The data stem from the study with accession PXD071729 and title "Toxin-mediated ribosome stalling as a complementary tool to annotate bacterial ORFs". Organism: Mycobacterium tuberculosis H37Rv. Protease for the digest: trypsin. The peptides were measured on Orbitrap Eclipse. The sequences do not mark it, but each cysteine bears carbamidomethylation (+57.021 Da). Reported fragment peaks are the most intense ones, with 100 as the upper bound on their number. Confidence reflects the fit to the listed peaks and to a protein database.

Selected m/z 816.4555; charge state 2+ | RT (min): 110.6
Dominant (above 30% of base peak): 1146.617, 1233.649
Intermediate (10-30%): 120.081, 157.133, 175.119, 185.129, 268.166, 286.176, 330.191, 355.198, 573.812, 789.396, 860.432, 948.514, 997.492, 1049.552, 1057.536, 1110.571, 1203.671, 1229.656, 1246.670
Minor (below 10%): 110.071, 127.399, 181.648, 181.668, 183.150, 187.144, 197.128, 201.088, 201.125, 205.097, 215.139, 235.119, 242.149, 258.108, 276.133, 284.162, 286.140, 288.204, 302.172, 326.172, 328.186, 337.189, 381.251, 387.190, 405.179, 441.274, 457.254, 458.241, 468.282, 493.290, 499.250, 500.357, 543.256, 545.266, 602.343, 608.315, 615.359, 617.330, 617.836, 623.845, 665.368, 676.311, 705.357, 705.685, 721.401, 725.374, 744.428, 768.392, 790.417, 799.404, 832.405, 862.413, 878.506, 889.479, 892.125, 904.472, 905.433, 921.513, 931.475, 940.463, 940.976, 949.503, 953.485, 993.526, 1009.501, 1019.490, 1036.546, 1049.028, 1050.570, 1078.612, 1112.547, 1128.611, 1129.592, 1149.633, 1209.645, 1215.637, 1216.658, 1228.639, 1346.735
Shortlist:
#1 ALTLSPTGFEDLVIR (0.99)
PTMs: none; Calculated mass: 1630.8930 Da; Intensity explained: 46%; Cleavages seen: 9 of 14; Neutral mass: 1630.896 Da; Stretches of unproven order: A1-L2, P6-T7, G8-F9, E10-D11, L12-V13
Assigned peaks:
immonium F: 120.081
a2: 157.133
y1: 175.119
b2: 185.129
internal LT-28: 187.144
internal LT-18: 197.128
internal LS: 201.125
internal GF: 205.097
internal LT: 215.139
b3-18: 268.166
internal TLS-18: 284.162
internal SPT: 286.140
b3: 286.176
y2: 288.204
internal TLS: 302.172
internal DLV: 328.186
b4-18: 381.251
internal DLVI: 441.274
b5-18: 468.282
y4: 500.357
y10^2: 573.812
y11^2: 617.330
y11^2 13C: 617.836
y6: 744.428
y8: 948.514
y10-18: 1128.611
y10-17: 1129.592
y10: 1146.617
y11-18: 1215.637
y11: 1233.649
y12: 1346.735
Likely also present: ALFGAEFANVQPHSGAQANAAVLHALMSPGER/4 at m/z 816.16, with y5 545.266, y6 676.311, y7 789.396, y8 860.432, y9 997.492, y10 1110.571, y11 1209.645